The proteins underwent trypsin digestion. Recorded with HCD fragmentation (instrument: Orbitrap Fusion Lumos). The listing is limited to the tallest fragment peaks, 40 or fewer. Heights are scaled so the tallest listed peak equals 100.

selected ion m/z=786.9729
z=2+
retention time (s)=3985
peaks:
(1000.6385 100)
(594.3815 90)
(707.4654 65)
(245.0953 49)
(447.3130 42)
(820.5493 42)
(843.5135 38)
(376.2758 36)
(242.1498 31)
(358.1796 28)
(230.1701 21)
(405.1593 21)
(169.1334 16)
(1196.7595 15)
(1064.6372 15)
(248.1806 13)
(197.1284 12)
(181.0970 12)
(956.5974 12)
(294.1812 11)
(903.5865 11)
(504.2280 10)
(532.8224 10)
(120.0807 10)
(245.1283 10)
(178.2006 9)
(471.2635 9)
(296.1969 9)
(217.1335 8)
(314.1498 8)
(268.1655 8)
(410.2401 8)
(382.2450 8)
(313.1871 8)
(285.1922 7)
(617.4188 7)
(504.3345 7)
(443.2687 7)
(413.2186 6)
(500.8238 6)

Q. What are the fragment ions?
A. 376.2758: y1+ +K[TMT6plex], 447.3130: y2+ +A, 594.3815: y3+ +F, 707.4654: y4+ +I, 820.5493: y5+ +I, 1064.6372: y7+ +PM[Oxidation], 532.8224: y7++, 242.1498: b3+ +AGL, 313.1871: b4+ +A, 410.2401: b5+ +P, 903.5865: y6-CH4SO+, 1000.6385: y7-CH4SO+, 500.8238: y7-CH4SO++, 1196.7595: y9-CH4SO+, 285.1922: a4+, 382.2450: a5+, 169.1334: internal PV-CO, 197.1284: internal PV, 245.0953: internal PM[Oxidation], 268.1655: internal APV, 294.1812: internal PVP, 358.1796: internal PM[Oxidation]I, 471.2635: internal PM[Oxidation]II, 120.0807: Imm-F, 230.1701: cleaved tag

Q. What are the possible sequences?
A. AGLAPVPM[Oxidation]IIFAK[TMT6plex]
Confidence: 98%

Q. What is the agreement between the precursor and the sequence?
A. From the calculated m/z, 786.9729, an error of 0.0 ppm follows.